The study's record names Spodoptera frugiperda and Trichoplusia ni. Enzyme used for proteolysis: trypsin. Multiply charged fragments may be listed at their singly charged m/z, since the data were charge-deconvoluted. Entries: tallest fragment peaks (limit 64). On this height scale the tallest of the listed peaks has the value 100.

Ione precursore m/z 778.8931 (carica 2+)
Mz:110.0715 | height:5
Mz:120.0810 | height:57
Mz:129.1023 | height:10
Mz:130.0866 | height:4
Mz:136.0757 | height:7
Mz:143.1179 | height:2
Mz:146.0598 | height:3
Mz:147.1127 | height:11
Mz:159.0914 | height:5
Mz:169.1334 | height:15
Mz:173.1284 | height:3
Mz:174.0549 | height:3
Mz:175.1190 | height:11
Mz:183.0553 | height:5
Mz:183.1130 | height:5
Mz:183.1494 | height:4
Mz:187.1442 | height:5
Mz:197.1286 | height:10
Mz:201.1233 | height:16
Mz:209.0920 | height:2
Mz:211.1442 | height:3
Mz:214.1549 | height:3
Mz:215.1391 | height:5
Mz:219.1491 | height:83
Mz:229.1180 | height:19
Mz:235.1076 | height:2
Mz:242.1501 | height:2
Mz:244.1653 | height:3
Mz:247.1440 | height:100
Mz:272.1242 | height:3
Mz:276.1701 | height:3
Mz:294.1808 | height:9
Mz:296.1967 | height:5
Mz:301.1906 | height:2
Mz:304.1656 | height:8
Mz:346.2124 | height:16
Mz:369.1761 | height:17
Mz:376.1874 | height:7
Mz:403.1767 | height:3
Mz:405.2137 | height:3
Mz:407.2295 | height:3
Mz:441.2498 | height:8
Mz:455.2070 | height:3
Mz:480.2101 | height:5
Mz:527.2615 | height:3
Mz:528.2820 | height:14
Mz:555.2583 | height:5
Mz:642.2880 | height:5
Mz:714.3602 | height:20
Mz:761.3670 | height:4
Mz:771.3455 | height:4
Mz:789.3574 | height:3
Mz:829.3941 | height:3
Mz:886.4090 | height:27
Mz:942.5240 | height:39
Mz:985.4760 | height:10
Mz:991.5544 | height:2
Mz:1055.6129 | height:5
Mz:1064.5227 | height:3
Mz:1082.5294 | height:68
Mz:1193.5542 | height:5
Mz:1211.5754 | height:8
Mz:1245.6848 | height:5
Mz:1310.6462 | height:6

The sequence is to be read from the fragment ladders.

The precursor's neutral mass is 1555.772 Da, given m/z 778.8931 and charge 2+.

Series: y; read from: C-terminus; start: water plus a proton (19.018):
y1 147.1127: +128.0949 = K
y2 294.1808: +147.0681 = F
y3 441.2498: +147.0690 = F
y4 528.2820: +87.0322 = S
y5 714.3602: +186.0782 = W
y6 829.3941: +115.0339 = D
y7 886.4090: +57.0149 = G
y8 985.4760: +99.0670 = V
y9 1082.5294: +97.0534 = P
y10 1211.5754: +129.0460 = E
y11 1310.6462: +99.0708 = V
Gap between the last y ion and the whole peptide (MH+): 246.13 = tentatively F + V, order unknown

b ladder as read from the N-terminus, with a proton (1.007) as the base:
b2 247.1440: +246.1367 = tentatively F + V, order unknown
b3 346.2124: +99.0684 = V

What the steps support is [gap 246.1367]VEPVGDWSFFK; they leave the rest open.

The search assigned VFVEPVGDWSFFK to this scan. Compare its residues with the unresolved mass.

246.1367: VF, 246.137 by calculation
Total: 1555.771 Da calculated, 1555.772 Da from the precursor.

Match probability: 99%
Annotated peaks: 147.1127 = y1 +K, 294.1808 = y2 +F, 441.2498 = y3 +F, 528.2820 = y4 +S, 714.3602 = y5 +W, 829.3941 = y6 +D, 886.4090 = y7 +G, 985.4760 = y8 +V, 1082.5294 = y9 +P, 1211.5754 = y10 +E, 1310.6462 = y11 +V, 247.1440 = b2 +VF, 346.2124 = b3 +V, 129.1023 = y1-18, 130.0866 = y1-17, 276.1701 = y2-18, 1064.5227 = y9-18, 1193.5542 = y10-18, 219.1491 = a2, 169.1334 = internal-PV-28, 197.1286 = internal-PV, 201.1233 = internal-VE-28, 229.1180 = internal-VE, 235.1076 = internal-SF, 272.1242 = internal-VGD, 369.1761 = internal-PVGD, 376.1874 = internal-FVE, 555.2583 = internal-PVGDW, 642.2880 = internal-PVGDWS, 120.0810 = imm. F, 159.0914 = imm. W